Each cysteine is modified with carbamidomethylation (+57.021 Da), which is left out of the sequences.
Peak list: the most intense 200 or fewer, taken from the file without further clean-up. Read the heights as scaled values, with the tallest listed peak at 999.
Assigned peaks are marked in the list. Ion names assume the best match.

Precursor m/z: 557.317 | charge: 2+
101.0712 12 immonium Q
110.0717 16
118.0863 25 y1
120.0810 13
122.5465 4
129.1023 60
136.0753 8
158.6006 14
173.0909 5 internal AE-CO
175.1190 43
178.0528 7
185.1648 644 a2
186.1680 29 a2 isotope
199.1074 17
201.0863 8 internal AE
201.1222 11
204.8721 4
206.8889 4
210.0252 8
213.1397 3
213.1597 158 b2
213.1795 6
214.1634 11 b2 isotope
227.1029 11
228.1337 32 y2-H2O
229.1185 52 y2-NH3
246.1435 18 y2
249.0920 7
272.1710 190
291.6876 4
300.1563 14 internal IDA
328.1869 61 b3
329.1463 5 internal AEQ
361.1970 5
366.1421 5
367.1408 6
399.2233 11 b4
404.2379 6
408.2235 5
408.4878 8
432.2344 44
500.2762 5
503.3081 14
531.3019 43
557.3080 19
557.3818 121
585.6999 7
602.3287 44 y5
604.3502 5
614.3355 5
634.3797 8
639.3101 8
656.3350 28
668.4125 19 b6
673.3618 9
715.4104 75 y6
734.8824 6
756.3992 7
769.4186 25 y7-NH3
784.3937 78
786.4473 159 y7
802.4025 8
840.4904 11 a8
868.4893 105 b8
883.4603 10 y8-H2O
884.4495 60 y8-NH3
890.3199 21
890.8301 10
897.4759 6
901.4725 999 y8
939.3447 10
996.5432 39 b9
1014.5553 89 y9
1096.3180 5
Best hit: VIDALRAEQV, probability 0.99
Modified residues: none
Theoretical neutral mass: 1112.6190 Da
Explained intensity: 74%
Bonds covered: 8 of 9
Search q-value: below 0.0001
Source protein: Histidinol-phosphate aminotransferase (hisC, Q9S5G6)
Protein positions: 347-356
Organism: Escherichia coli
Precursor neutral mass: 1112.619 Da

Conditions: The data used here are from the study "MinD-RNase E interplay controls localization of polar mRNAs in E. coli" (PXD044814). Sample organism: Escherichia coli. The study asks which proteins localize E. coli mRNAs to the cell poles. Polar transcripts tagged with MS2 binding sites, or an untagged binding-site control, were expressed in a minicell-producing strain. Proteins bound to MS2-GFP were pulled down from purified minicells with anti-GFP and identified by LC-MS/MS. Sample details: strain: chi1488 (minicell-producing); material: minicells (cell poles); extract: anti-GFP pull-down of MS2-GFP-bound RNA, on-bead tryptic digest. The peptides result from digestion with trypsin. These spectra were measured on Q Exactive Plus. Charge deconvolution was applied to those fragments whose charge was readable.